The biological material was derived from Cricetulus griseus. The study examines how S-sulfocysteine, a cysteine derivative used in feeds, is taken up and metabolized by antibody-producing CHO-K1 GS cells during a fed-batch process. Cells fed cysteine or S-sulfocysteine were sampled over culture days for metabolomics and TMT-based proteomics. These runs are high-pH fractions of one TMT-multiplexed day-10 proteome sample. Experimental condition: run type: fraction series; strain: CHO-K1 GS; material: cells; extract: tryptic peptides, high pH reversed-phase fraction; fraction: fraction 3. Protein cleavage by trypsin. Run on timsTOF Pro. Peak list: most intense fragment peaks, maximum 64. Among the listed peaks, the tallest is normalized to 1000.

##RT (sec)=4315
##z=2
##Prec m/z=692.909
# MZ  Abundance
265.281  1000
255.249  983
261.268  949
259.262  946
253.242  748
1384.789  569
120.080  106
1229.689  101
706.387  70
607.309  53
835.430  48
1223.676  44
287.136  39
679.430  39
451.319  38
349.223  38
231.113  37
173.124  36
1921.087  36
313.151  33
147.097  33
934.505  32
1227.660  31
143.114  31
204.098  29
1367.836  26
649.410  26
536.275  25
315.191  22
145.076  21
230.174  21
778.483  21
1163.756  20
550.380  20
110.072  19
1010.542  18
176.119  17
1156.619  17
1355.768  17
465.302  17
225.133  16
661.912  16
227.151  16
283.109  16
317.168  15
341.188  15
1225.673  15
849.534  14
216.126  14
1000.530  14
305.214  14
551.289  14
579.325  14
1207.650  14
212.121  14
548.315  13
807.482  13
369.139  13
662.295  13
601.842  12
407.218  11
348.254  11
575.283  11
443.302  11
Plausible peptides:
1. (tmtpro)-AC(cam)AVEVK(tmtpro) | highly likely, 90%
Modifications: a TMTpro tag on the N-terminus, carbamidomethylation on C2 and a TMTpro tag on K7
Elemental formula: C48[13C]14H107N11[15N]4O17S
Theoretical neutral mass: 1383.8041 Da
Matched intensity: 5%
Bonds covered: 4 of 6
Stretches of unproven order: A1-C2, A3-V4
Ions assigned: y(1) 451.319; y(2) 550.380; y(3) 679.430; y(5) 849.534; b(2) 536.275; b(4) 706.387; b(5) 835.430; b(6) 934.505; a(1) 348.254; a(3) 579.325; whole tag 305.214